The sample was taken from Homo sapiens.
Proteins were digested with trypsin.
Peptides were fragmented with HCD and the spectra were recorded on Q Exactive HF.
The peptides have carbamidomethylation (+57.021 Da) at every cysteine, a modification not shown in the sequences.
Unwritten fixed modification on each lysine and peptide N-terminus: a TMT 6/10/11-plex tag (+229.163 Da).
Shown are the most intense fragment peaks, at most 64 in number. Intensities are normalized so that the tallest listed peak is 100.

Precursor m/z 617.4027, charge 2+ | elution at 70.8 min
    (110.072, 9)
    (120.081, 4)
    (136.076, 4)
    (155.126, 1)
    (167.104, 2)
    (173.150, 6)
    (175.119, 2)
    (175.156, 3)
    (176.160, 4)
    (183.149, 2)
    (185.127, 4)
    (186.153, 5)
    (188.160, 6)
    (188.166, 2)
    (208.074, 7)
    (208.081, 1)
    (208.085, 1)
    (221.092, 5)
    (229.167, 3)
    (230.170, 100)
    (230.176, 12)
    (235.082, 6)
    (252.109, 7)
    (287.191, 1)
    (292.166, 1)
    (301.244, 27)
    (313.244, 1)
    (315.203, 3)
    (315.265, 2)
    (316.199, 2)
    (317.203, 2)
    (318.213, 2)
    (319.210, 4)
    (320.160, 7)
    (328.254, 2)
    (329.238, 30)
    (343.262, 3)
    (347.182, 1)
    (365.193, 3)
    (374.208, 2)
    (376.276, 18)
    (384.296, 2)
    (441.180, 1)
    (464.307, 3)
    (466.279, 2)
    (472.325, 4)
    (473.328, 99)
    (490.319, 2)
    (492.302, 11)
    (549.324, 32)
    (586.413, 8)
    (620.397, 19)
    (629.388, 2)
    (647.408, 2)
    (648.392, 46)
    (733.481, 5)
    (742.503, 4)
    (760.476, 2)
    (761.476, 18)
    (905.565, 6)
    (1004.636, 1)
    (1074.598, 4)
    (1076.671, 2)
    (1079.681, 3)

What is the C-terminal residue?
Lysine, written K.

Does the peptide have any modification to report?
No reportable modification.

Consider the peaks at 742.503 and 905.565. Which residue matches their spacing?
The difference is 163.062, which corresponds to tyrosine (Y), residue mass 163.063.

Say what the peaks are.
y1 +K at 376.276, y2 +P at 473.328, y3 +I at 586.413, y5 +GV at 742.503, y6 +Y at 905.565, b1 +V at 329.238, b2 +Y at 492.302, b3 +G at 549.324, b4 +V at 648.392, b5 +I at 761.476, a1 at 301.244, a2 at 464.307, a4 at 620.397, a5 at 733.481, int. YG at 221.092, int. YGV at 320.160, Imm-Y at 136.076, tag ion at 230.170

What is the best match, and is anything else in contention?
VYGVIPK (99%)